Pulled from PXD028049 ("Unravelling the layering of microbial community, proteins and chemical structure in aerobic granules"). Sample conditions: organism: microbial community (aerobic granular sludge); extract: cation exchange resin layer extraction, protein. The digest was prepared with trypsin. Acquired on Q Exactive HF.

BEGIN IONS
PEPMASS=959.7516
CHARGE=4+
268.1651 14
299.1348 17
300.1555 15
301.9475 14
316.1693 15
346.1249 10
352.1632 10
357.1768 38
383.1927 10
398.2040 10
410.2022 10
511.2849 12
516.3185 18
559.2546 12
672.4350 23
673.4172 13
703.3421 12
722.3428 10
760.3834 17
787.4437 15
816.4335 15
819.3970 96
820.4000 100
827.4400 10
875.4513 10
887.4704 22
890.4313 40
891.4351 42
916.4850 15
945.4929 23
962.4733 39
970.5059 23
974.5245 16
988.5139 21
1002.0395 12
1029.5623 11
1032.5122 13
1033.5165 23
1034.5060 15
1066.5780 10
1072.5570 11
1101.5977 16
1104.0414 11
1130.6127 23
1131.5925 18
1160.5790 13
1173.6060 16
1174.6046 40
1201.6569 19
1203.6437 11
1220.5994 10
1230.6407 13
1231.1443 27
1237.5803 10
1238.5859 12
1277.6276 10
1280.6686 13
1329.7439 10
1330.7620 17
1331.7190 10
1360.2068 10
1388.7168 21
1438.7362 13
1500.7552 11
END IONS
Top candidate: KAM(ox)LQDIATLTGGTVISEEIGM(ox)ELEKATLEDLGQAK
Chance of being right: 90%
PTMs: oxidation on M3 and oxidation on M22; Chemical formula: C163H279N41O60S2; Calculated monoisotopic mass: 3834.9482 Da; Mass error: +7.6 ppm; Share of listed intensity explained: 17%; Residues whose order the peaks leave open: K1-D6, T11-V15, S17-A27, T28-L29, L32-A35
Peaks accounted for: 516.3185 -> y5, 316.1693 -> y6(2+), 760.3834 -> y7, 974.5245 -> y9, 1104.0414 -> y20(2+), 1160.5790 -> y21(2+), 703.3421 -> b6, 816.4335 -> b7, 887.4704 -> b8, 988.5139 -> b9, 1101.5977 -> b10, 1230.6407 -> b35(3+), 970.5059 -> b9-H2O